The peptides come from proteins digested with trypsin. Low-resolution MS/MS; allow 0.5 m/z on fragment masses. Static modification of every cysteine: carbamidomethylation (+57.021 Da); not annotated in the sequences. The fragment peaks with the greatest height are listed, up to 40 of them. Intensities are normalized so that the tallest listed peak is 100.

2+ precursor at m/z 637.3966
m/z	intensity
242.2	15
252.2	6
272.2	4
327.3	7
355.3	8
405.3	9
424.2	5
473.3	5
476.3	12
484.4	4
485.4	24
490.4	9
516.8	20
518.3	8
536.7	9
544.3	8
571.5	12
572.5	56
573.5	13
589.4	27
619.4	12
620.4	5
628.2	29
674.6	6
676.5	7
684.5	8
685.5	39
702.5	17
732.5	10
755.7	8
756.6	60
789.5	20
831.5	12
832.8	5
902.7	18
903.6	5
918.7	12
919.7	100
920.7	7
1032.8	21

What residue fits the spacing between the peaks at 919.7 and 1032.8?
The residue mass of leucine or isoleucine (L/I) is 113.1, which matches the gap of 113.1.

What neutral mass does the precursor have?
First m/z − 1.00728, then × 2: 1272.779 Da.

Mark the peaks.
252.2  y2
485.4  y4
572.5  y5
685.5  y6
756.6  y7
919.7  y8
1032.8  y9
242.2  b3
355.3  b4
518.3  b5
589.4  b6
702.5  b7
789.5  b8
902.7  y8-NH3
684.5  b7-H2O
327.3  a4
490.4  a5
674.6  a7
573.5  y5 isotope
903.6  y8-NH3 isotope
920.7  y8 isotope

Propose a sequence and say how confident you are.
* GAIIYAISPK(+8)PK(+8) [firm]